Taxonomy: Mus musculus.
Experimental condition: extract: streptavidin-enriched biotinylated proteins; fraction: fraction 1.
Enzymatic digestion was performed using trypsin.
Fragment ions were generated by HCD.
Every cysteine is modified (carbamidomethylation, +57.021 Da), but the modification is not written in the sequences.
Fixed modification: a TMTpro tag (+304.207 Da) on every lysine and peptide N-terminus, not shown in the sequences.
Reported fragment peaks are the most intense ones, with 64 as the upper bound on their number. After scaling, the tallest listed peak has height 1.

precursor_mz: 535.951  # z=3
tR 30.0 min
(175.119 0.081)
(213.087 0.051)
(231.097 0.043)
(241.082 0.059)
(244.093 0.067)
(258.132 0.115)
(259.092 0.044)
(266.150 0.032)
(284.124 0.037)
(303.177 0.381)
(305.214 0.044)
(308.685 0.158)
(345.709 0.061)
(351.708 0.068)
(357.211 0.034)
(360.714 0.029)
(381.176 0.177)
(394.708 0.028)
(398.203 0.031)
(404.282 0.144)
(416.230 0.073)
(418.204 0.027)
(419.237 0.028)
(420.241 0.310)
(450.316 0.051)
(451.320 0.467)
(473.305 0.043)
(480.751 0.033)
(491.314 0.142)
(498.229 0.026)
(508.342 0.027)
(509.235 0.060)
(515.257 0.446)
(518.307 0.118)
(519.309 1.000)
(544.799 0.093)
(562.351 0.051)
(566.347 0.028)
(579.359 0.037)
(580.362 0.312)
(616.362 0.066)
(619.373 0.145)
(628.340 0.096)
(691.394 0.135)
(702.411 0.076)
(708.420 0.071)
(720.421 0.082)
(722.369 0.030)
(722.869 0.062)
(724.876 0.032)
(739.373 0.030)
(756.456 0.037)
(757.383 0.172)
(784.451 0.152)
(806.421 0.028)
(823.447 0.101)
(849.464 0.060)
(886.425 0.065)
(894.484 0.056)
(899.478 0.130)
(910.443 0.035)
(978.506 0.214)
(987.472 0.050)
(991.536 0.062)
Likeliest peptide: VSQTEEIPDQR
Confidence: confident
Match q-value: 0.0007 | Source protein: Calmodulin-regulated spectrin-associated protein 1 (Camsap1, A2AHC3) | Position in protein: 430-440 | Taxon: Mus musculus | Order not shown by the fragments: none
Ion assignments: 175.12: y1, 258.13: y4²⁺, 303.18: y2, 305.21: tag ion, 404.28: b1, 418.20: y3, 473.31: b2-H2O, 491.31: b2, 498.23: y4-NH3, 515.26: y4, 619.37: b3, 628.34: y5, 702.41: b4-H2O, 720.42: b4, 739.37: y6-H2O, 757.38: y6, 849.46: b5, 886.43: y7, 978.51: b6, 987.47: y8
Probably mixed in: DVPPADQEK/3 at m/z 536.30, with 451.32: y1, 519.31: b2, 580.36: y2, 616.36: b3, 708.42: y3, 784.45: b5, 823.45: y4, 894.48: y5, 899.48: b6, 991.54: y6